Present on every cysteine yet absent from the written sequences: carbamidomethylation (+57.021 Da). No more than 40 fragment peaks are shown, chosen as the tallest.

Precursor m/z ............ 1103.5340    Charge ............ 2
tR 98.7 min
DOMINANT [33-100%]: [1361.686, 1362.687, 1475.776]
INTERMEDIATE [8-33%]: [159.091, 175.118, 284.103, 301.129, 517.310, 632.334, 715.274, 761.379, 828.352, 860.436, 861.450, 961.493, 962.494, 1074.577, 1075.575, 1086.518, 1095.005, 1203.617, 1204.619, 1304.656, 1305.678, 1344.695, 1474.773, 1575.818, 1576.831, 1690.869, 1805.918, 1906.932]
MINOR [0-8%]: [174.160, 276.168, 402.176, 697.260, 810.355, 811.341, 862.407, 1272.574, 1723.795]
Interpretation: WNTDNTLGTEITVEDQLTR
Match confidence: very high, 99%
Other candidates: none
Molecular formula: C93H148N26O36
Theoretical neutral mass: 2205.0550 Da
Share of listed intensity explained: 50%
Observed mass: 2205.053 Da
Order taken from the database: W1-N2, D4-N5, T12-V13, Q16-L17
What each peak is:
| m/z | ion |
|---|---|
| 175.118 | y1 +R |
| 276.168 | y2 +T |
| 517.310 | y4 +QL |
| 632.334 | y5 +D |
| 761.379 | y6 +E |
| 961.493 | y8 +TV |
| 1074.577 | y9 +I |
| 1203.617 | y10 +E |
| 1304.656 | y11 +T |
| 1361.686 | y12 +G |
| 1474.773 | y13 +L |
| 1575.818 | y14 +T |
| 301.129 | b2 +WN |
| 402.176 | b3 +T |
| 284.103 | b2-NH3 |
| 715.274 | b6-NH3 |
| 828.352 | b7-NH3 |
| 159.091 | imm W |
| 962.494 | y8 M+1 |
| 1204.619 | y10 M+1 |

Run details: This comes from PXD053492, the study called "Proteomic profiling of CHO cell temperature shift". Species sampled: Cricetulus griseus. Sample details: strain: CHO-K1 (monoclonal antibody producing); material: cells; medium: SFM-II; treatment: 37 °C (no shift). The peptides come from proteins digested with trypsin. Instrument used: Orbitrap Eclipse. Fragmentation used: HCD.